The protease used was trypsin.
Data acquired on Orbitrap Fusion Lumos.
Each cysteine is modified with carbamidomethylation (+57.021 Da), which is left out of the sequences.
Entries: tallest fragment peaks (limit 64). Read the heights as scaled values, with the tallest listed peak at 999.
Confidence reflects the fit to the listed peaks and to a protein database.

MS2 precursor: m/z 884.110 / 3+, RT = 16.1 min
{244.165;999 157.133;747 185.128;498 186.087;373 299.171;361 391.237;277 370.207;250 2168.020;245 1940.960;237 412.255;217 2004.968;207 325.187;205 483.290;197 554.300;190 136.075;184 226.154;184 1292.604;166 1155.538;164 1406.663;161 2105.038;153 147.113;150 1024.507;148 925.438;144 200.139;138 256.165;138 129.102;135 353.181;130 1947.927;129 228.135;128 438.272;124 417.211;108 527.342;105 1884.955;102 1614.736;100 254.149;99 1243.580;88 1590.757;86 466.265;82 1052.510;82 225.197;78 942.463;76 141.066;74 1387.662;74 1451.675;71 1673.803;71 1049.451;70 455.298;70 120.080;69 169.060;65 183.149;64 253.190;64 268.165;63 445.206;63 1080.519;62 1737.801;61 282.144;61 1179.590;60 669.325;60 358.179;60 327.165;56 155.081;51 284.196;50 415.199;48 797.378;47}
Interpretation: AIANLYGPLM[Oxidation]ALNHMVQQDYFPK
Estimated probability: 99%
Chemical formula: C121H184N30O33S2 | Calculated monoisotopic mass: 2649.3084 Da | Intensity explained: 76% | Bonds covered: 18 of 22 | Precursor neutral mass: 2649.308 Da
Peak annotations:
y_1 147.113
y_2 244.165
y_3 391.237
y_4 554.300
y_5 669.325
y_6 797.378
y_7 925.438
y_8 1024.507
y_9 1155.538
y_10 1292.604
y_13 1590.757
y_14 1737.801
y_16 1947.927
y_17 2004.968
y_18 2168.020
b_2 185.128
b_3 256.165
b_4 370.207
b_5 483.290
y_1-H2O 129.102
y_2-H2O 226.154
y_14-CH4SO 1673.803
y_17-CH4SO 1940.960
b_4-NH3 353.181
b_5-NH3 466.265
a_2 157.133
a_5 455.298
internal GP 155.081
internal AN 186.087
internal NL-CO 200.139
internal NL 228.135
internal GPL 268.165
internal IAN 299.171
internal PLM[Oxidation] 358.179
internal IANL 412.255
internal GPLM[Oxidation] 415.199
F immonium 120.080
Y immonium 136.075